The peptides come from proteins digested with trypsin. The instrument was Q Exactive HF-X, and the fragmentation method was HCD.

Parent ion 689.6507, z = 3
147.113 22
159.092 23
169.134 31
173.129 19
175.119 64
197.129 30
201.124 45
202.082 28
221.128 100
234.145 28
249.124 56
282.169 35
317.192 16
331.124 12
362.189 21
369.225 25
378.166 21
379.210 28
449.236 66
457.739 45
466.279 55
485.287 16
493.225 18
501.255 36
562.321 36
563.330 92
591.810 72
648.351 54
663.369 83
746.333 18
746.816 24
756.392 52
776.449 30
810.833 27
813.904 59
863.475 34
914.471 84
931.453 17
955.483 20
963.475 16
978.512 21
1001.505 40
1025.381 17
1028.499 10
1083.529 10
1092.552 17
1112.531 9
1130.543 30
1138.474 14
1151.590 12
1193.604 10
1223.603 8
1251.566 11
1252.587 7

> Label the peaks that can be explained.
147.113: y(1), 202.082: b(2), 234.145: y(2), 331.124: int TND, 449.236: y(4), 562.321: y(5), 663.369: y(6), 776.449: y(7), 978.512: y(9), 1092.552: y(10), 1193.604: y(11)

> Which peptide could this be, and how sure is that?
NSADDEELTNDSLTLSQSK
Certainty: confident, 99%
Other contenders: -